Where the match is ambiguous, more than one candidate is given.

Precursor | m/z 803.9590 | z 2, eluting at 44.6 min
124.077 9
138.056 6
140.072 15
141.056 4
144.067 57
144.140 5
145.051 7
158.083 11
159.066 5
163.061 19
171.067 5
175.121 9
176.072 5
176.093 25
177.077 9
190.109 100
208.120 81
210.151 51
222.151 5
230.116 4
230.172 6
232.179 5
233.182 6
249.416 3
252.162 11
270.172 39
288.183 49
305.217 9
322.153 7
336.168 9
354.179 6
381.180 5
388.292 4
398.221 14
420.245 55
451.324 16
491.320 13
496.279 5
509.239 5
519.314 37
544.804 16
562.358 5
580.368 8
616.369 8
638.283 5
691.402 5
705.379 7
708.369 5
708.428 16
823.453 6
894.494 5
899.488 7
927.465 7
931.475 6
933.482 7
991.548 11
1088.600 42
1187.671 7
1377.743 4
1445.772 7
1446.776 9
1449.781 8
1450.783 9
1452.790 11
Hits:
1. (tmtpro)-DVPPADQEK(tmtpro)	99%
Modified residues: a TMTpro tag on the N-terminus and a TMTpro tag on K9 | Calculated monoisotopic mass: 1605.8859 Da | Precursor mass error: +10.9 ppm | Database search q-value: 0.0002 | Source protein: Serine/threonine-protein phosphatase 2A 56 kDa regulatory subunit gamma isoform (Ppp2r5c, Q60996) | Residues: 32-40 | Neutral mass: 1605.903 Da | Residues whose order the peaks leave open: none
Labelled peaks: 305.217 cleaved tag | 381.180 PPAD internal | 420.245 b1 | 451.324 y1 | 491.320 a2 | 496.279 y6(2+) | 509.239 PPADQ internal | 519.314 b2 | 544.804 y7(2+) | 562.358 y2-H2O | 580.368 y2 | 616.369 b3 | 638.283 PPADQE internal | 691.402 y3-NH3 | 708.428 y3 | 823.453 y4 | 894.494 y5 | 899.488 b6 | 991.548 y6 | 1088.600 y7 | 1187.671 y8

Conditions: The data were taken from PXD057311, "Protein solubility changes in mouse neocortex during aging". organism=Mus musculus. Sample details: run type: fraction series; material: neocortex; fraction: basic pH fraction 42. The protease here was trypsin. The instrument in this experiment was Orbitrap Exploris 480; ions were fragmented by HCD.